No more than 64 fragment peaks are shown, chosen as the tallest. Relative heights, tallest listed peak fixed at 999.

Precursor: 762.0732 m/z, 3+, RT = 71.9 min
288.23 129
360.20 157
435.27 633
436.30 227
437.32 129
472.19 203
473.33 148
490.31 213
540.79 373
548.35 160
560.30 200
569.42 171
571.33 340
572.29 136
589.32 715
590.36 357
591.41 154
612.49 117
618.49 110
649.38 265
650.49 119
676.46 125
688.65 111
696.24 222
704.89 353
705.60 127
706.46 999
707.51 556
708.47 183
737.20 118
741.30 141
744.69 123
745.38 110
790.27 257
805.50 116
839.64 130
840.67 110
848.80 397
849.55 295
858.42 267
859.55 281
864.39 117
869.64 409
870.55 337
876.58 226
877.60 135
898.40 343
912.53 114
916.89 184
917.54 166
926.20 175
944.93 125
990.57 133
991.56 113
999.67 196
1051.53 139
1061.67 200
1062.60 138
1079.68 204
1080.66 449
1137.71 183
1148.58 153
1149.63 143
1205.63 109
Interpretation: AGM[Oxidation]TLVSTVGGASGPLYGTLFLR
Conf.: 0.99
Mods: oxidation on M3
Molecular formula: C102H166N26O31S
Bonds covered: 13 of 22
Measured neutral mass: 2283.198 Da
Order not fixed by the main ion series: A1-L5, S7-V9, P15-L16, L22-R23
Peak annotations:
288.23 → y_2
435.27 → y_3
548.35 → y_4
649.38 → y_5
706.46 → y_6
869.64 → y_7
1079.68 → y_9
612.49 → y_11++
704.89 → y_14++
848.80 → y_17++
898.40 → y_18++
490.31 → b_5
589.32 → b_6
876.58 → b_9
990.57 → b_11
1148.58 → b_13
1205.63 → b_14
790.27 → b_17++
571.33 → b_6-H2O
676.46 → b_7 or y_13++
1061.67 → y_9-H2O or b_12
436.30 → y_3 isotope
572.29 → b_6-H2O isotope
590.36 → b_6 isotope
650.49 → y_5 isotope
707.51 → y_6 isotope
877.60 → b_9 isotope

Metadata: This sample is of Cutibacterium granulosum DSM 20700 origin. Proteins were proteolysed with trypsin. Instrument = Orbitrap Fusion Lumos; fragmentation = CID. Fragment tolerance: 0.5 m/z.